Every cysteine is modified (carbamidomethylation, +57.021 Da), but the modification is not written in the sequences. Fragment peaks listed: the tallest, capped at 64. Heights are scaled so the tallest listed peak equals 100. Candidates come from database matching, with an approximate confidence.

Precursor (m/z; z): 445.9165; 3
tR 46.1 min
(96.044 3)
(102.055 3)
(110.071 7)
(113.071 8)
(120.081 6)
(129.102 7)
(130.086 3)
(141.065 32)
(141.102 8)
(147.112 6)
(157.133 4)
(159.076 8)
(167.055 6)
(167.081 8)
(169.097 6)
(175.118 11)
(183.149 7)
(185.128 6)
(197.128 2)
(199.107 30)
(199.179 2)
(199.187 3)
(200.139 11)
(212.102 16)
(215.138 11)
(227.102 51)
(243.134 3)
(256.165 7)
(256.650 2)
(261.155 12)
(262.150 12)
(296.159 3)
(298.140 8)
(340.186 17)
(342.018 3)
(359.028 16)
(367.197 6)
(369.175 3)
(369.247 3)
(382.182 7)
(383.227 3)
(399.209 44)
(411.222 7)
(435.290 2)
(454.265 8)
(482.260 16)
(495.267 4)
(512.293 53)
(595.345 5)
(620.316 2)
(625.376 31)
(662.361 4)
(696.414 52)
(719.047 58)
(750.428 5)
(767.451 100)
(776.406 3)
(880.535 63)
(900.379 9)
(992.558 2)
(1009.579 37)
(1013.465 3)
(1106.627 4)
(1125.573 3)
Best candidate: GTAPEIAAIIHSR (prob. 0.99)
PTMs: none
Mass error: -2.2 ppm
Share of listed intensity explained: 76%
Cleavages seen: 11 of 12
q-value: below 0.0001
Order taken from the database: G1-T2
Fragment matches: 767.45 -> y7, 880.54 -> y8, 512.29 -> y4, 696.41 -> y6, 227.10 -> int. PE, 399.21 -> y3, 1009.58 -> y9, 141.07 -> b2-H2O, 625.38 -> y5, 199.11 -> int. PE-CO, 340.19 -> int. PEI, 212.10 -> b3-H2O, 482.26 -> int. PEIAA, 262.15 -> y2, 215.14 -> int. EI-CO, 175.12 -> y1, 159.08 -> b2, 298.14 -> int. APE, 141.10 -> int. AP-CO, 382.18 -> y3-NH3, 411.22 -> int. APEI, 110.07 -> immonium H, 256.17 -> int. IAA, 185.13 -> int. IA, 169.10 -> int. AP, 595.35 -> int. PEIAAI, 750.43 -> y7-NH3, 157.13 -> int. IA-CO, 1106.63 -> y10, 495.27 -> y4-NH3, 243.13 -> int. EI, 102.06 -> immonium E, 369.25 -> int. IAAI, 256.65 -> y4++, 992.56 -> y9-NH3

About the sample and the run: The analysed material came from Schistosoma mansoni. Dissected worm fragments were sonicated, denatured with RapiGest, reduced, alkylated and trypsin-digested; 700 ng of peptides per run were separated over a 90 min gradient on a Q Exactive HF in positive mode with Top16 DDA. Conditions of this sample: material: esophageal fragment of adult worm; time: adult, 45 days after mouse infection. The peptides result from digestion with trypsin. What were the spectra measured on? Q Exactive HF.